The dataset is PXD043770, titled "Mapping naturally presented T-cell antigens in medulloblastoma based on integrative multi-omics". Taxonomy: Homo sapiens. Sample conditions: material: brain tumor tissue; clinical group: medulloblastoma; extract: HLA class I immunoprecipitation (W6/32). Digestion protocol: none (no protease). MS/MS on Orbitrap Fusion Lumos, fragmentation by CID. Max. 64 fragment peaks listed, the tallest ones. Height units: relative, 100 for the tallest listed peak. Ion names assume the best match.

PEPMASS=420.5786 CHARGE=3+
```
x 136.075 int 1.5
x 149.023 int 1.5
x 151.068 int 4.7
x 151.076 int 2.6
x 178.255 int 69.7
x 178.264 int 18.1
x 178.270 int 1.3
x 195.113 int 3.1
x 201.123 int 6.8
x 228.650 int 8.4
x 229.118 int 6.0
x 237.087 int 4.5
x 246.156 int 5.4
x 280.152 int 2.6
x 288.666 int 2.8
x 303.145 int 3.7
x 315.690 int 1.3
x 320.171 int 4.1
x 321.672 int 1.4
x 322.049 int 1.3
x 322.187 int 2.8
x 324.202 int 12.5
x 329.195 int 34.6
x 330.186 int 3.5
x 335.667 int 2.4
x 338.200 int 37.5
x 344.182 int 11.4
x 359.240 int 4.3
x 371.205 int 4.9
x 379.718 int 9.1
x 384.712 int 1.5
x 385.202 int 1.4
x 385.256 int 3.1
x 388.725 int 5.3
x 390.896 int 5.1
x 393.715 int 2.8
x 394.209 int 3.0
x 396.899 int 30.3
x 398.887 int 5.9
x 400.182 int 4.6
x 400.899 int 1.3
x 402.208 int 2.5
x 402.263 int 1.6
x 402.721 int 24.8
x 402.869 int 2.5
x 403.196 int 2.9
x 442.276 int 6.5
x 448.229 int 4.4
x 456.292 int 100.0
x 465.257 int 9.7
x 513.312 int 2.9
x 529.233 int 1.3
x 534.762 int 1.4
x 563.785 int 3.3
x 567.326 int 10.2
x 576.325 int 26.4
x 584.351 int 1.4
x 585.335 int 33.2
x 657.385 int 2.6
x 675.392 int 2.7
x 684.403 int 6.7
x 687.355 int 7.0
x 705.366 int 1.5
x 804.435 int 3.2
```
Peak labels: y2 +RA 246.156; y3 +L 359.240; y4 +P 456.292; y4^2 228.650; y5 +E 585.335; y6 +V 684.403; b2 +YR 320.171; b3 +Q 448.229; b4 +K 576.325; b4^2 288.666; b5 +V 675.392; b5^2 338.200; b6 +E 804.435; b6^2 402.721; y5-H2O 567.326; b2-NH3 303.145; b4-NH3^2 280.152; b5-H2O 657.385; b5-H2O^2 329.195; b6-H2O^2 393.715; b6-NH3^2 394.209; internal VE-CO 201.123; internal VE 229.118; Y immonium 136.075
Interpretation: YRQKVEPLRA - confident
Modified residues: none
Formula: C56H94N18O15
Precursor error: -0.5 ppm
Backbone bonds with an ion: 7 of 9
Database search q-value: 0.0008
Protein's organism: Homo sapiens
Stretches of unproven order: Y1-R2, R9-A10